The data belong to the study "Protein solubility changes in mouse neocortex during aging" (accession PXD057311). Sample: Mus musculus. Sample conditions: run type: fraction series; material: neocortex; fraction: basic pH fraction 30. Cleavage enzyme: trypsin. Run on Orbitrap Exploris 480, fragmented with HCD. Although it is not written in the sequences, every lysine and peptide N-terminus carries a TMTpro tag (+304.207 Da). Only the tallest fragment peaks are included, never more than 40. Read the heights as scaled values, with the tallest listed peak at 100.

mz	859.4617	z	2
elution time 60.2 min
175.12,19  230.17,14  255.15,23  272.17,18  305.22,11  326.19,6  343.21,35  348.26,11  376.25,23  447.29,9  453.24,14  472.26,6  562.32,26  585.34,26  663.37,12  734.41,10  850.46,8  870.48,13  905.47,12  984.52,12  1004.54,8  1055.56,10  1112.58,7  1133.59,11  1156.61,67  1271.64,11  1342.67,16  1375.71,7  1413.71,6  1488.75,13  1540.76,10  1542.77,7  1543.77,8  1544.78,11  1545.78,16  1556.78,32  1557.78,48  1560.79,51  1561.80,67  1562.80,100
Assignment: AADTANGVELEAPR
Match probability: 0.99
Modifications: only the fixed ones
Error: +7.1 ppm
Share of listed intensity explained: 50%
Protein match: Proline-rich coiled-coil 2B (Prrc2b, F8WHT3)
Species: Mus musculus
Stretches of unproven order: none
Fragment matches: 175.12 = y1; 255.15 = y2-NH3; 272.17 = y2; 305.22 = intact tag; 326.19 = y3-NH3; 343.21 = y3; 348.26 = a1; 376.25 = b1; 447.29 = b2; 472.26 = y4; 562.32 = b3; 585.34 = y5; 663.37 = b4; 734.41 = b5; 850.46 = parent-H2O++; 870.48 = y8; 905.47 = b7; 984.52 = y9; 1004.54 = b8; 1055.56 = y10; 1133.59 = b9; 1156.61 = y11; 1271.64 = y12; 1342.67 = y13; 1375.71 = b11